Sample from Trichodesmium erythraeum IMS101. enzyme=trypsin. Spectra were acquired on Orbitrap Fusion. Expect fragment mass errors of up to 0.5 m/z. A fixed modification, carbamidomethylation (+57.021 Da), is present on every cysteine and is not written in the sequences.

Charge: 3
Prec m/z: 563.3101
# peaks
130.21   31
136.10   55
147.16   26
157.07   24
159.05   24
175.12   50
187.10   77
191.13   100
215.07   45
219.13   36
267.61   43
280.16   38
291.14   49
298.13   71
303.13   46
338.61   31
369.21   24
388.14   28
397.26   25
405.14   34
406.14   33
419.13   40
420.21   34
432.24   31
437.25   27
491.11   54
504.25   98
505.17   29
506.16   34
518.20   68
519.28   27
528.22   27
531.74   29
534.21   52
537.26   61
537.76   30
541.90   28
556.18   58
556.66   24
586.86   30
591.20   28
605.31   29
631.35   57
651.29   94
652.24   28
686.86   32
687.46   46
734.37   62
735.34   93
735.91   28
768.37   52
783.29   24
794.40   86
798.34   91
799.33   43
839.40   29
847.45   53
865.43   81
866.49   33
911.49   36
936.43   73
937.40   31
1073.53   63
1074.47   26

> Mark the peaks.
147.16 (y_1) | 291.14 (y_3) | 405.14 (y_4) | 518.20 (y_5) | 631.35 (y_6) | 794.40 (y_7) | 865.43 (y_8) | 936.43 (y_9) | 1073.53 (y_10) | 537.26 (y_10²⁺) | 586.86 (y_11²⁺) | 686.86 (y_13²⁺) | 735.34 (y_14²⁺) | 219.13 (b_2) | 388.14 (y_4-NH3) | 528.22 (y_10-H2O²⁺) | 298.13 (b_3-H2O) | 191.13 (a_2) | 136.10 (imm(Y)) | 519.28 (y_5 isotope) | 866.49 (y_8 isotope) | 937.40 (y_9 isotope) | 1074.47 (y_10 isotope)

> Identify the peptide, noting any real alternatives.
FAPSIVHAAYLINSGK (confidence 0.99)

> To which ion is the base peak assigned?
Identity of m/z 191.13: a_2 - the first 2 residues (FA), charge 1+, minus CO.

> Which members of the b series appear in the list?
b2.

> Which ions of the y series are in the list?
y1, y3, y4, y5, y6, y7, y8, y9, y10, y11, y13 and y14.